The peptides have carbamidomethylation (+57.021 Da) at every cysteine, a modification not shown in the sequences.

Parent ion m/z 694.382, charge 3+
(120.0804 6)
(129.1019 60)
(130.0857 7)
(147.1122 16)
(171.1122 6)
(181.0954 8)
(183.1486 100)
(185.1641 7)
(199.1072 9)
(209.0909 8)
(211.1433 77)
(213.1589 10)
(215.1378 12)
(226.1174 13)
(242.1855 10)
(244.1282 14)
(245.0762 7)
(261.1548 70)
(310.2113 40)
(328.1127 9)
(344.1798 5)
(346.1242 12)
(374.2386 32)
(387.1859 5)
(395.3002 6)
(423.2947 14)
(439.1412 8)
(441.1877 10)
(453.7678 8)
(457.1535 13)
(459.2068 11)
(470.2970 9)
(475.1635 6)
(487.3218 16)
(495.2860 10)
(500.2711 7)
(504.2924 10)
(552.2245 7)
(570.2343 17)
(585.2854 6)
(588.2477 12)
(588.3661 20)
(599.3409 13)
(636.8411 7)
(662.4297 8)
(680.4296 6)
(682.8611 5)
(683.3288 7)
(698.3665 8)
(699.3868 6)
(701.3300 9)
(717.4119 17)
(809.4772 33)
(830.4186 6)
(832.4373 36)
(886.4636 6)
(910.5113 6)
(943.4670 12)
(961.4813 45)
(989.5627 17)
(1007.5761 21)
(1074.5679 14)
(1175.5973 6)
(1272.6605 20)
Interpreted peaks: [(147.1122, "y1 +K"), (261.1548, "y2 +N"), (374.2386, "y3 +I"), (487.3218, "y4 +L"), (588.3661, "y5 +T"), (717.4119, "y6 +E"), (832.4373, "y7 +D"), (961.4813, "y8 +E"), (1074.5679, "y9 +I"), (1175.5973, "y10 +T"), (1272.6605, "y11 +P"), (636.8411, "y11++"), (886.4636, "y15++"), (211.1433, "b2 +PL"), (310.2113, "b3 +V"), (423.2947, "b4 +L"), (680.4296, "b6 +KE"), (809.4772, "b7 +E"), (453.7678, "b8++ +P"), (1007.5761, "b9 +T"), (504.2924, "b9++"), (682.8611, "b12++ +IED"), (129.1019, "y1-H2O"), (130.0857, "y1-NH3"), (244.1282, "y2-NH3"), (470.2970, "y4-NH3"), (943.4670, "y8-H2O"), (662.4297, "b6-H2O"), (989.5627, "b9-H2O"), (495.2860, "b9-H2O++"), (183.1486, "a2"), (395.3002, "a4"), (171.1122, "internal PT-CO"), (181.0954, "internal PT-H2O"), (185.1641, "internal LV-CO"), (199.1072, "internal PT"), (213.1589, "internal LV"), (215.1378, "internal TI"), (242.1855, "internal LK"), (245.0762, "internal ED"), (328.1127, "internal DET-H2O"), (344.1798, "internal TIE"), (346.1242, "internal DET"), (387.1859, "internal KEE"), (459.2068, "internal TIED"), (475.1635, "internal EDET"), (500.2711, "internal LKEE")]
Possible peptides:
- PLVLKEEPTIEDETLINK [99%]
Elemental formula: C93H157N21O32
Monoisotopic mass: 2080.1304 Da

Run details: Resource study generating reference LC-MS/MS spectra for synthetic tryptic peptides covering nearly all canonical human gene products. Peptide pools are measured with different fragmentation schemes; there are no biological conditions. Tandem mass spectra were obtained by HCD. Origin: chemical peptide synthesis.